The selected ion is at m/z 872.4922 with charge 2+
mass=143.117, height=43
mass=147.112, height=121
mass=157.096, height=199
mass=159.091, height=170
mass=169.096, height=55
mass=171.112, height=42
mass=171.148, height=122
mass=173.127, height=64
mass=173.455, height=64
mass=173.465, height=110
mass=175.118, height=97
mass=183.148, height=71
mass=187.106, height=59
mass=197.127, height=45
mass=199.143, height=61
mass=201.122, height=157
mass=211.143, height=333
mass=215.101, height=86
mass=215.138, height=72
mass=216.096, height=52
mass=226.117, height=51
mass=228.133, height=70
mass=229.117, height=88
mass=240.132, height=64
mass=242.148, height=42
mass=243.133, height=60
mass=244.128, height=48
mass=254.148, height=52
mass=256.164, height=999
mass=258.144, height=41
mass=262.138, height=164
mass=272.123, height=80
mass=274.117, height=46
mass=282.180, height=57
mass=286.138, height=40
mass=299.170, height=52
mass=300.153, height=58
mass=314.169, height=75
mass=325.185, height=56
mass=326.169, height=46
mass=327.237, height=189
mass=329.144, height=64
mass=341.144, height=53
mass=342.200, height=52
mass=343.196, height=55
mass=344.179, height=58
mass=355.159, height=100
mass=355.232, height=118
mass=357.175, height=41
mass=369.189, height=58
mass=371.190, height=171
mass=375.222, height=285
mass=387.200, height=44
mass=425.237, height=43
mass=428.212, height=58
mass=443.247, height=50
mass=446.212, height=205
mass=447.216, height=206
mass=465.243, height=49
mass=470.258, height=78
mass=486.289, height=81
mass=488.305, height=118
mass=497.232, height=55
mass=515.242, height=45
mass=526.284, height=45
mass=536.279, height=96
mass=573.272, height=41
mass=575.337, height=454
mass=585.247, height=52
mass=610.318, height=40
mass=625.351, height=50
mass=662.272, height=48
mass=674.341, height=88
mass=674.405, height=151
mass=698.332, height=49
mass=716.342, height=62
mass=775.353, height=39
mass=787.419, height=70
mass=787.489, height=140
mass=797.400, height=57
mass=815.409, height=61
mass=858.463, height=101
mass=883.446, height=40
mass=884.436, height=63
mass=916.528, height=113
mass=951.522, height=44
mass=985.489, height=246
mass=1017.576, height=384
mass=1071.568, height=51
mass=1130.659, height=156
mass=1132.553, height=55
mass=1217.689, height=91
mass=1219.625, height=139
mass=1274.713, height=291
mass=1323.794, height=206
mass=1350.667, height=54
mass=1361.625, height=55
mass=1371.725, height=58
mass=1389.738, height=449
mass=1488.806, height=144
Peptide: VGVVDGSLTELVSILDK (very strong, 99%)
Formula: C77H134N18O27
Precursor error: +1.9 ppm
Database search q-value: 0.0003
Precursor neutral mass: 1742.970 Da
Peak identities: y1 147.112, b2 157.096, VS-H2O internal 169.096, VV-CO internal 171.148, SL-CO internal 173.127, VS internal 187.106, LT-H2O internal 197.127, VV internal 199.143, SL internal 201.122, VD internal 215.101, LT internal 215.138, LD internal 229.117, GSL-H2O internal 240.132, EL internal 243.133, y2-H2O 244.128, b3 256.164, GSL internal 258.144, y2 262.138, VDG internal 272.123, VVD internal 314.169, LTE-H2O internal 326.169, a4 327.237, ELV internal 342.200, LTE internal 344.179, b4 355.232, GVVD internal 371.190, y3 375.222, TELV internal 443.247, b5 470.258, y4 488.305, y5 575.337, y6 674.405, y7 787.489, y8 916.528, y9 1017.576, y10 1130.659, y11 1217.689, y12 1274.713, y13-H2O 1371.725, y13 1389.738, y14 1488.806

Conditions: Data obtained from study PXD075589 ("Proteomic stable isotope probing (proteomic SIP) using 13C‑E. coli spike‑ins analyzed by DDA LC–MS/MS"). Benchmarking of proteomic stable isotope probing: peptides from E. coli grown with defined 13C enrichment (2%, 5%, 50%) were spiked into mouse fecal microbiome peptides at 10:1 or 100:1 ratios, in triplicate. The aim was to assess detection and atom% quantification of labeled peptides in a complex community background. Experimental condition: organism: mouse gut microbiome with Escherichia coli spike-in; material: feces peptides spiked with E. coli peptides; treatment: 13C-labeled E. coli peptide spike-in; dose: 50 atom% 13C. The proteins underwent trypsin digestion. Spectra were acquired by HCD fragmentation; the instrument was Orbitrap Fusion.